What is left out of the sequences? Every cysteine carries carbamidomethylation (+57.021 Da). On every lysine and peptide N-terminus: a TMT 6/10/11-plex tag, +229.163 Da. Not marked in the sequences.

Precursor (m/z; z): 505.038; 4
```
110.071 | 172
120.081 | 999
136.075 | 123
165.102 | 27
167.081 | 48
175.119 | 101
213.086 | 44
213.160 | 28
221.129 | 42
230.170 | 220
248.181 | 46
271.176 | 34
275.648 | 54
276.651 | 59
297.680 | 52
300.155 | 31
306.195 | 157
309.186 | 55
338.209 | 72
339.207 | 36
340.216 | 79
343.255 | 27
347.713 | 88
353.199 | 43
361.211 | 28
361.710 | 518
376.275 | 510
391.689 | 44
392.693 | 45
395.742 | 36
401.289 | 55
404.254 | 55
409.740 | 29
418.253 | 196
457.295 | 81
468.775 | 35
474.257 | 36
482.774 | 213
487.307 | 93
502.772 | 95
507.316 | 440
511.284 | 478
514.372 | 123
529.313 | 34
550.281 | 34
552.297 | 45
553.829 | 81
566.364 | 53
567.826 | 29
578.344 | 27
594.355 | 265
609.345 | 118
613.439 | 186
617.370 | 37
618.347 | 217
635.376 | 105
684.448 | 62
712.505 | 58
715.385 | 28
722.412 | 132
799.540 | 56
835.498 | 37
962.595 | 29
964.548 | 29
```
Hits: {"LNHQLEGLTFQMK": 0.99}
Modified residues: only the fixed ones
Formula: C85[13C]8H151N21[15N]2O24S
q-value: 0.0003
Precursor neutral mass: 2016.123 Da
Order taken from the database: none
Peak annotations: immonium H (110.071); immonium F (120.081); cleaved tag (230.170); b3^2 (297.680); LEG internal (300.155); b1 (343.255); b4-17^2 (353.199); b4^2 (361.710); y1 (376.275); b5-17^2 (409.740); b5^2 (418.253); b2 (457.295); b6-17^2 (474.257); b6^2 (482.774); b7-17^2 (502.772); y2 (507.316); b7^2 (511.284); a3 (566.364); b8^2 (567.826); b3 (594.355); b9-18^2 (609.345); b9^2 (618.347); y3 (635.376); b4 (722.412); b5 (835.498); b6 (964.548)

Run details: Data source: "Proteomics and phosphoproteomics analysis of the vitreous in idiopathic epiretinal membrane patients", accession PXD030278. Organism of origin: Homo sapiens. The study characterizes the vitreous proteome and phosphoproteome of patients with idiopathic epiretinal membrane, compared with patients with idiopathic macular hole as controls, to find fibrosis-related biomarkers and therapeutic targets. Samples were TMT-labelled and pooled, with parallel reaction monitoring used for verification. Conditions of this sample: material: vitreous humor. Peptides were produced with trypsin as the protease. The measurements used Orbitrap Exploris 480 as the mass spectrometer and HCD for fragmentation.